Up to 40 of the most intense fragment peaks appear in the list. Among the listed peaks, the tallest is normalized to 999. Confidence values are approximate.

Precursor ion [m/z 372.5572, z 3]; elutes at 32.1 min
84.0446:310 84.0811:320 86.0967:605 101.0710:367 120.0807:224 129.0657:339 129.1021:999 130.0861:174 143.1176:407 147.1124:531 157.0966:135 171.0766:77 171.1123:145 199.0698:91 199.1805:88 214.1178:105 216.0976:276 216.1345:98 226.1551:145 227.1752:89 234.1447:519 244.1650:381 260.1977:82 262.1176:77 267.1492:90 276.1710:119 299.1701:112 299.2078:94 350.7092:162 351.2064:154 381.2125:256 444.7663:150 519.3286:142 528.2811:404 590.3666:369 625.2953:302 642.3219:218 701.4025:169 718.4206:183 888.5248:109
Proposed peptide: AGVGLQAFKPK (confidence 0.99)
Molecular formula: C52H86N14O13 | Explained intensity: 71% | Cleavages seen: 7 of 10 | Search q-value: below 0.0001 | Neutral mass: 1114.650 Da | Order taken from the database: A1-G2, G4-L5, F8-K9
Peak assignments: y1 +K (147.1124), y2 +P (244.1650), y4 +FK (519.3286), y5 +A (590.3666), y6 +Q (718.4206), y8 +GL (888.5248), y8 2+ (444.7663), b2 +AG (129.0657), y1-H2O (129.1021), y1-NH3 (130.0861), y2-H2O (226.1551), y6-NH3 (701.4025), y6-NH3 2+ (351.2064), b4-H2O (267.1492), a2 (101.0710), internal-GL-CO (143.1176), internal-GV (157.0966), internal-GL (171.1123), internal-GVG (214.1178), internal-FK (276.1710), internal-GLQ (299.1701), Q-NH3 immonium (84.0446), K-NH3 immonium (84.0811), L/I immonium (86.0967), F immonium (120.0807)

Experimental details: Sample species: Maribacter sp. MAR_2009_72. The study asks how particle-associated Maribacter strains degrade laminarin without a canonical polysaccharide utilization locus. Maribacter sp. MAR_2009_72 was grown on limiting casamino acids alone or with added laminarin, glucose or galactose, in triplicate cultures, and whole-cell proteomes were compared. The sample was digested using trypsin. How were the spectra acquired? On Q Exactive HF, using HCD.